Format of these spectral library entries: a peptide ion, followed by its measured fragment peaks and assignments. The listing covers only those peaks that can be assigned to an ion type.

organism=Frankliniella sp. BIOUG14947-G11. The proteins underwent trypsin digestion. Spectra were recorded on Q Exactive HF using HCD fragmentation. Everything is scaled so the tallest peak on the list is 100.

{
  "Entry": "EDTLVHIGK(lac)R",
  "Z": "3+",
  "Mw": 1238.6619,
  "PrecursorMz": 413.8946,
  "peak_list": [[110.071, 28, "immonium H"], [175.119, 5, "y1"], [187.144, 18, "int(TL-CO)"], [209.139, 8, "int(VH-CO)"], [215.139, 12, "int(TL)"], [217.081, 9, "a2"], [223.154, 3, "int(HI-CO)"], [227.065, 13, "b2-H2O"], [237.134, 23, "int(VH)"], [251.149, 6, "int(HI)"], [328.114, 5, "b3-H2O"], [341.703, 100, "y5^2"], [350.218, 15, "int(LVH)"], [375.233, 4, "y2"], [391.237, 64, "y6^2"], [432.256, 50, "y3"], [447.779, 27, "y7^2"], [498.302, 20, "y8^2"], [545.340, 73, "y4"], [546.811, 4, "y9-H2O^2"], [555.816, 7, "y9^2"], [682.398, 36, "y5"], [781.465, 11, "y6"]]
}
ID confidence: probable, 90%